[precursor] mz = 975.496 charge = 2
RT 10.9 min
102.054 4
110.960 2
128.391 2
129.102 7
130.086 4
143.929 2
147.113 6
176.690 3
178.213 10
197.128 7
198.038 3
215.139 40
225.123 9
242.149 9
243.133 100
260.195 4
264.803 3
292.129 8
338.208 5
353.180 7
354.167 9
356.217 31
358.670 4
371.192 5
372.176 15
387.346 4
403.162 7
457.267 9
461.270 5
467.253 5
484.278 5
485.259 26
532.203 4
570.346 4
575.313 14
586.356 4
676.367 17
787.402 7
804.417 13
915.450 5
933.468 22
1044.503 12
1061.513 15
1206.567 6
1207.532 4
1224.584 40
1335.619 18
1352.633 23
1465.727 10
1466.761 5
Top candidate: LELEIQYQEQTNNSLK
Confidence: high, 99%
Mods: none
Calculated monoisotopic mass: 1948.9742 Da
Bond coverage: 13 of 15
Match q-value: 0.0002
Precursor neutral mass: 1948.977 Da
Matched peaks:
147.11,y1
260.20,y2
461.27,y4
575.31,y5
676.37,y6
804.42,y7
933.47,y8
1061.51,y9
1224.58,y10
1352.63,y11
1465.73,y12
243.13,b2
356.22,b3
485.26,b4
129.10,y1-H2O
130.09,y1-NH3
787.40,y7-NH3
915.45,y8-H2O
1044.50,y9-NH3
1206.57,y10-H2O
1335.62,y11-NH3
225.12,b2-H2O
338.21,b3-H2O
467.25,b4-H2O
215.14,a2
457.27,a4
242.15,int(IQ)
292.13,int(QY)
353.18,int(EIQ-H2O)
354.17,int(ELE-H2O)
371.19,int(EIQ)
372.18,int(ELE)
484.28,int(LEIQ)
102.05,imm(E)

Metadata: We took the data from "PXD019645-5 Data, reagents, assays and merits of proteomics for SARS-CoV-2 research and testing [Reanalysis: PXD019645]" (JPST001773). Enzymatic digestion was performed using trypsin. Acquisition instrument: Orbitrap Fusion Lumos.